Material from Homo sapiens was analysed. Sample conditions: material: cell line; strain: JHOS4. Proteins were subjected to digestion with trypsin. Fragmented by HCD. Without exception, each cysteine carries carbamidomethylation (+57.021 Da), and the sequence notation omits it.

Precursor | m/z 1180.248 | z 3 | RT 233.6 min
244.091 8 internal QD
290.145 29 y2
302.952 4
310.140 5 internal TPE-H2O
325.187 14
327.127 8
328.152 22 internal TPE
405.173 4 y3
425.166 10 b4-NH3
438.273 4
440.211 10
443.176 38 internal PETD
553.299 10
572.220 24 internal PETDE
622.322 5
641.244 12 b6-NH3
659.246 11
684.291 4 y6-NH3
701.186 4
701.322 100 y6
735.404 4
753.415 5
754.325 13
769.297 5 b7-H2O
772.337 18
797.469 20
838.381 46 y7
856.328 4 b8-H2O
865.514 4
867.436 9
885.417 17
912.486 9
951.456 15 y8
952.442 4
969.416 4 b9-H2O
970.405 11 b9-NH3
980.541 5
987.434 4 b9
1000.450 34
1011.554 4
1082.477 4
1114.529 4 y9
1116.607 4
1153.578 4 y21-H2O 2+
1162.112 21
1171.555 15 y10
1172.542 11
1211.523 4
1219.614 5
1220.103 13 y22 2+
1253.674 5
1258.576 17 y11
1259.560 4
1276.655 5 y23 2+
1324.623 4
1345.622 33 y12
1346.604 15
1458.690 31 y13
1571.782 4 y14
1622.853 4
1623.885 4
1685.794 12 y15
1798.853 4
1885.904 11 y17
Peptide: NTPETDESLIDPN[Deamidated]ILSLNILSSGYIHPAQDDR
Confidence: 45%
Could also be: NTPETDESLIDPNILSLNILSSGYIHPAQDDR picked at isotope +1, 25%; NTPETDESLIDPNILSLN[Deamidated]ILSSGYIHPAQDDR, 10%; N[Deamidated]TPETDESLIDPNILSLNILSSGYIHPAQDDR, 10%
Taxon: Homo sapiens